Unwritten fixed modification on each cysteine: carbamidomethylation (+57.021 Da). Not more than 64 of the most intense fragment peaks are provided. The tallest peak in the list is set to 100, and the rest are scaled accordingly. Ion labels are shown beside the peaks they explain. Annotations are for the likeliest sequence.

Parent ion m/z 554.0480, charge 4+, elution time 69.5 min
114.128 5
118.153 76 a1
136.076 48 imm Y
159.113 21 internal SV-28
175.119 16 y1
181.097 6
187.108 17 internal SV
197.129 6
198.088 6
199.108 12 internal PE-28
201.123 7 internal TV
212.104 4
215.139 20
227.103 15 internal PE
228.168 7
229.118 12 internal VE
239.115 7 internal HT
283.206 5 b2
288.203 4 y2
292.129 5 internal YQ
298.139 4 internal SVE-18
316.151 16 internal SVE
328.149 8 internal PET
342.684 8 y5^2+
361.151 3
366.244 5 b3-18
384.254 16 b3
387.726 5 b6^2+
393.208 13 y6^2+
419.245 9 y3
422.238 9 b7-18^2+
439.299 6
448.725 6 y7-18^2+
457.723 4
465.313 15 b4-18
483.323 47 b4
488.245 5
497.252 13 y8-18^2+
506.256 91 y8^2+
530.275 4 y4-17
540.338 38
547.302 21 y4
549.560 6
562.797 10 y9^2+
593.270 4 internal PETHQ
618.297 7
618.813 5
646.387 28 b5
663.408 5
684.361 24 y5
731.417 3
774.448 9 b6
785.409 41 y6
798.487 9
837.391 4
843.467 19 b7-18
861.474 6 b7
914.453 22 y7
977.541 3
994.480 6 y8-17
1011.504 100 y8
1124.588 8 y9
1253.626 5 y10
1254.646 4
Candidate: [Dimethyl:2H(4)]-LHTVYQSVELPETHQMLR
Reliability: highly likely, 90%
Molecular formula: C98H153[2H]4N27O29S
Calculated monoisotopic mass: 2212.1612 Da
Explained intensity: 84%
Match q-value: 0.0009
Species: Mus musculus
Neutral mass: 2212.163 Da
Order not fixed by the main ion series: L1-H2

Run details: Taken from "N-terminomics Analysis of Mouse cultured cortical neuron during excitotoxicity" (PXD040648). Organism of origin: Mus musculus. Conditions of this sample: strain: C57BL/6; material: primary cortical neurons (embryonic, 7 days in vitro); medium: neurobasal medium with B27; extract: N-terminal peptide enrichment (TAILS); fraction: fraction 2. The digest was prepared with trypsin. Spectra were acquired by HCD fragmentation; the instrument was LTQ Orbitrap.